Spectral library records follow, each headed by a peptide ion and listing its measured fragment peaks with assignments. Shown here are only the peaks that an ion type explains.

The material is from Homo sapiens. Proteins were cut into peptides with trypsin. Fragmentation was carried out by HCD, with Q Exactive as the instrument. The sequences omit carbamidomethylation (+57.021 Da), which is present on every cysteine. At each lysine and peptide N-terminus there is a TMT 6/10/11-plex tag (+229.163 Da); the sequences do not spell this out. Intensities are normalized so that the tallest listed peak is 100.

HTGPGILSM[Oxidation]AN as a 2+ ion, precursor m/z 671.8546
mz[110.072] = 12 [imm H]
mz[133.061] = 15 [y1]
mz[187.072] = 10 [y2-NH3]
mz[191.085] = 10 [int. M[Oxidation]A-CO]
mz[204.098] = 9 [y2]
mz[219.080] = 12 [int. M[Oxidation]A]
mz[230.170] = 100 [tag ion]
mz[235.075] = 24 [int. SM[Oxidation]]
mz[306.112] = 8 [int. SM[Oxidation]A]
mz[339.234] = 8 [a1]
mz[340.190] = 55 [b5++]
mz[367.229] = 27 [b1]
mz[396.732] = 48 [b6++]
mz[453.275] = 13 [b7++]
mz[468.278] = 17 [b2]
mz[487.785] = 37 [b8-H2O++]
mz[496.790] = 9 [b8++]
mz[525.299] = 28 [b3]
mz[679.373] = 51 [b5]
mz[764.463] = 44 [a6]
mz[792.457] = 51 [b6]
mz[905.544] = 18 [b7]
mz[974.567] = 11 [b8-H2O]
Posterior probability: 95%